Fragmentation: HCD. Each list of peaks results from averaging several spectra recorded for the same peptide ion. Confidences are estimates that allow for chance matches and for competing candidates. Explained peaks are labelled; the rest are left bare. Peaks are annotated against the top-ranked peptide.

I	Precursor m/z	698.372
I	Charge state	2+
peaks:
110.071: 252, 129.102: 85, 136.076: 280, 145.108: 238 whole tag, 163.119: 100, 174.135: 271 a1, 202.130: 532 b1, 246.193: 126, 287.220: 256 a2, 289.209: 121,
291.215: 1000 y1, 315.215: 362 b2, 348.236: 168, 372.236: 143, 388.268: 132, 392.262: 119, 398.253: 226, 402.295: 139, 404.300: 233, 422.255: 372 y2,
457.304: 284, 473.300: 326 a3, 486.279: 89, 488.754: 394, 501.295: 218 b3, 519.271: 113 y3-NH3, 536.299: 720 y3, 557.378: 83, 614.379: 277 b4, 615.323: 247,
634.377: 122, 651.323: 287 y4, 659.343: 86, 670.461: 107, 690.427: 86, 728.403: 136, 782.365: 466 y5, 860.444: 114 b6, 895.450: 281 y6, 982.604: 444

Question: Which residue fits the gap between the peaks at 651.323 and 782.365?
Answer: The spacing of 131.042 matches methionine (M), whose residue mass is 131.040.

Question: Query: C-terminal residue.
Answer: That is lysine (K).

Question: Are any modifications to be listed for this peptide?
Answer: Yes, it is modified: an iTRAQ 4-plex tag on the N-terminus and an iTRAQ 4-plex tag on K9.

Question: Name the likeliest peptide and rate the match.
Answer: (+144.10)-GIWIMDNMK(+144.10) (almost certain)

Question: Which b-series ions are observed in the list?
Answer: b1, b2, b3, b4 and b6.

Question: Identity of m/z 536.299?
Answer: For m/z 536.299, the assignment is y3: the last 3 residues (NMK), charge 1+.

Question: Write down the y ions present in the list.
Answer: y1, y2, y3, y4, y5 and y6.